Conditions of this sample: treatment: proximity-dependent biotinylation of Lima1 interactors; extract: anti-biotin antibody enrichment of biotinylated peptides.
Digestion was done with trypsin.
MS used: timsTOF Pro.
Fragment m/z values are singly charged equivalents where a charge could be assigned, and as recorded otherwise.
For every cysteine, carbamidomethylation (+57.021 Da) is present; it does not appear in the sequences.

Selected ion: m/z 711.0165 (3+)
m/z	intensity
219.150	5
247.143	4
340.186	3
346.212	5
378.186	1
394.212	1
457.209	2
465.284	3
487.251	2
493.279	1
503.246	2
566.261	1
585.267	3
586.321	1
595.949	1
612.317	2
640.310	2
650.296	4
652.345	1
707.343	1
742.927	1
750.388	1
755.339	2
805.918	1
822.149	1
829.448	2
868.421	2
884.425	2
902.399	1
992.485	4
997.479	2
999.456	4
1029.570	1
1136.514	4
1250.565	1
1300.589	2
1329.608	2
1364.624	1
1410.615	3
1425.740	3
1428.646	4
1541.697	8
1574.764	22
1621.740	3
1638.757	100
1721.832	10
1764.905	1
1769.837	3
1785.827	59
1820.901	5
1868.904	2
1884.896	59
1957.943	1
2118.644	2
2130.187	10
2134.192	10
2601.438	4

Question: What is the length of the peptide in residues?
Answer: It has 16 residues.

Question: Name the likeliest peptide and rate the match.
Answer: FVVFPIEYHDIWQM(+15.99)YK, 0.99

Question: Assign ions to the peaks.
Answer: y3 at 457.209, y4 at 585.267, y6 at 884.425, y7 at 999.456, y8 at 1136.514, y9²⁺ at 650.296, y11 at 1541.697, y12 at 1638.757, y13 at 1785.827, y13³⁺ at 595.949, y14 at 1884.896, y15²⁺ at 992.485, b2 at 247.143, b3 at 346.212, b4 at 493.279, y5-CH4SO at 707.343, y10-CH4SO at 1364.624, y10-H2O at 1410.615, y12-CH4SO at 1574.764, y12-NH3 at 1621.740, y13-CH4SO at 1721.832, y14-CH4SO at 1820.901, a2 at 219.150, a4 at 465.284, int. PIE at 340.186, int. FPIE at 487.251, int. PIEY at 503.246, int. PIEYH at 640.310